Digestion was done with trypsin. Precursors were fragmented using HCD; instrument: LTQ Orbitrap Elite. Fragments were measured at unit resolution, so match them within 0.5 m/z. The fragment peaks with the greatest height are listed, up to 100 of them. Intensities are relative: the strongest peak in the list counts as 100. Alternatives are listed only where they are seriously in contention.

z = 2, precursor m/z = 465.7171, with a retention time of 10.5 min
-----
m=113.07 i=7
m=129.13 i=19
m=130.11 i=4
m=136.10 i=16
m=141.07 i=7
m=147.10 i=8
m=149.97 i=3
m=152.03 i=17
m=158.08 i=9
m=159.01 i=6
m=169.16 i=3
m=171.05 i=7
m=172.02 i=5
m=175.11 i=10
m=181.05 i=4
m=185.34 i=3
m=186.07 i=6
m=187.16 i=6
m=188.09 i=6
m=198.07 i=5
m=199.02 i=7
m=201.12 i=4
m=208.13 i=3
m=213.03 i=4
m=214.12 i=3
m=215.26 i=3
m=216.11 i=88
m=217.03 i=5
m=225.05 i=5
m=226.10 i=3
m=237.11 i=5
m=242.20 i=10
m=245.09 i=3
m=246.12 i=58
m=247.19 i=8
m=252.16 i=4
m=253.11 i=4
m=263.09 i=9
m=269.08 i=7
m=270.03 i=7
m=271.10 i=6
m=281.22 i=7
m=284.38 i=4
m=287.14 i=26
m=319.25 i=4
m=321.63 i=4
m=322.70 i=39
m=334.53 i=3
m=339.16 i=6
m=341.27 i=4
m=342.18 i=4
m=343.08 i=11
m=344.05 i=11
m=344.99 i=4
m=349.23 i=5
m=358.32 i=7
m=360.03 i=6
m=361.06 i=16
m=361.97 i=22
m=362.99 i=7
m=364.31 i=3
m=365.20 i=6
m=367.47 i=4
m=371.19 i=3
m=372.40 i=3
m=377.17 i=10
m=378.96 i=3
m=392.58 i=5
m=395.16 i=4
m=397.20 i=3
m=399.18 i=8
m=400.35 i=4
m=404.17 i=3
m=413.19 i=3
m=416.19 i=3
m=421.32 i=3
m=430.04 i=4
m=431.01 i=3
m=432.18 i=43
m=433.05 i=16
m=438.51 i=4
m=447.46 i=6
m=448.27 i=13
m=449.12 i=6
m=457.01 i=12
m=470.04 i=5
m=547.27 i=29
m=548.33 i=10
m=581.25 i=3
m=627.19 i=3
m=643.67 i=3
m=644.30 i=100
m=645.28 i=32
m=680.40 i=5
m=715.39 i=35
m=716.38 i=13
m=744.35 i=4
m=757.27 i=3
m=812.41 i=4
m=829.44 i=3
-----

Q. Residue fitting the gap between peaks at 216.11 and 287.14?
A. The separation is 71.03, consistent with alanine (A) at residue mass 71.04.

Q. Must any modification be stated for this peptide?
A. None.

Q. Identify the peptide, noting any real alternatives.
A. TNAPDADAR
Estimated probability: 99%

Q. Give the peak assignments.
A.
mz,ion
175.11,y1
246.12,y2
361.06,y3
432.18,y4
547.27,y5
644.30,y6
322.70,y6(2+)
715.39,y7
829.44,y8
216.11,b2
287.14,b3
158.08,y1-NH3
343.08,y3-H2O
198.07,b2-H2O
199.02,b2-NH3
269.08,b3-H2O
270.03,b3-NH3
188.09,a2
457.01,prec-H2O(2+)
433.05,y4 isotope
548.33,y5 isotope
645.28,y6 isotope
716.38,y7 isotope